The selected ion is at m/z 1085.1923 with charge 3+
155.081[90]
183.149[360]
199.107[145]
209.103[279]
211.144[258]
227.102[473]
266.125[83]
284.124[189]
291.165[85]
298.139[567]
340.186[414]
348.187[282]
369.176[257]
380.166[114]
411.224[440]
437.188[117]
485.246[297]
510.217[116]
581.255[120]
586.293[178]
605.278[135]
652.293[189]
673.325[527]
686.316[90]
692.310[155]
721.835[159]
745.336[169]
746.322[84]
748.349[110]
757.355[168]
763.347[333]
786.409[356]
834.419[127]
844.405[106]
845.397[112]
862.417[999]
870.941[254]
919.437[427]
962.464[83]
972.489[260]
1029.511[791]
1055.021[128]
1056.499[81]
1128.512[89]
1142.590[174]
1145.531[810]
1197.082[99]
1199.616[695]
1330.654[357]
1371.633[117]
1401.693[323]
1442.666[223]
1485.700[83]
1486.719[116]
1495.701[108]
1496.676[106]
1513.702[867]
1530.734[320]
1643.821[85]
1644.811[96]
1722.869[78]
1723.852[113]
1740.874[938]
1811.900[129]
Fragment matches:
- y(3), 291.165
- y(4), 348.187
- y(5), 485.246
- y(6), 586.293
- y(7), 673.325
- y(8), 786.409
- y(9), 972.489
- y(10), 1029.511
- y(11), 1142.590
- y(12), 1199.616
- y(13), 1330.654
- y(14), 1401.693
- y(15), 1530.734
- y(16), 1643.821
- y(17), 1740.874
- y(17)^2, 870.941
- y(18), 1811.900
- y(21)^2, 1055.021
- b(2), 209.103
- b(3), 266.125
- b(4), 380.166
- b(5), 437.188
- b(7), 605.278
- b(8), 692.310
- b(9), 763.347
- b(10), 862.417
- b(11), 919.437
- b(13), 1145.531
- b(15), 1371.633
- b(15)^2, 686.316
- b(16), 1442.666
- b(16)^2, 721.835
- b(17), 1513.702
- b(17)^2, 757.355
- b(19), 1723.852
- b(21)^2, 962.464
- b(23)^2, 1056.499
- y(17)-H2O, 1722.869
- b(9)-H2O, 745.336
- b(9)-NH3, 746.322
- b(10)-H2O, 844.405
- b(10)-NH3, 845.397
- b(13)-NH3, 1128.512
- b(17)-H2O, 1495.701
- b(17)-NH3, 1496.676
- b(17)-H2O^2, 748.349
- a(10), 834.419
- a(17), 1485.700
- internal GP, 155.081
- internal PI-CO, 183.149
- internal PE-CO, 199.107
- internal PI, 211.144
- internal PE, 227.102
- internal GPE, 284.124
- internal PEA, 298.139
- internal PIE, 340.186
- internal PEAA, 369.176
- internal APIE, 411.224
- y(16) M+1, 1644.811
Peptide: AHGNGPASAVGPEPEAAPIEAMGLGWLSTHGSGK (high, 99%)
Theoretical neutral mass: 3252.5622 Da | Intensity explained: 96% | Bond coverage: 27 of 33 | From protein: Catalase-peroxidase (katG, Q5LLG6) | Location: 272-305 | Neutral mass: 3252.555 Da

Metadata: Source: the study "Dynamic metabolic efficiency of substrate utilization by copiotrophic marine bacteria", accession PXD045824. Species in the dataset: Alteromonas macleodii and Ruegeria pomeroyi DSS-3. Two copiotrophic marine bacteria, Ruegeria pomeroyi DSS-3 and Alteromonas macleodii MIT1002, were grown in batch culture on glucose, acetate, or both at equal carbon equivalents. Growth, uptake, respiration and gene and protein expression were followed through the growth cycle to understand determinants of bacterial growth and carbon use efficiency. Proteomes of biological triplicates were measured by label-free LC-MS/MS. The sample: strain: DSS-3; material: cells; medium: glucose + acetate. Cleavage enzyme: trypsin. Source instrument: Orbitrap Fusion.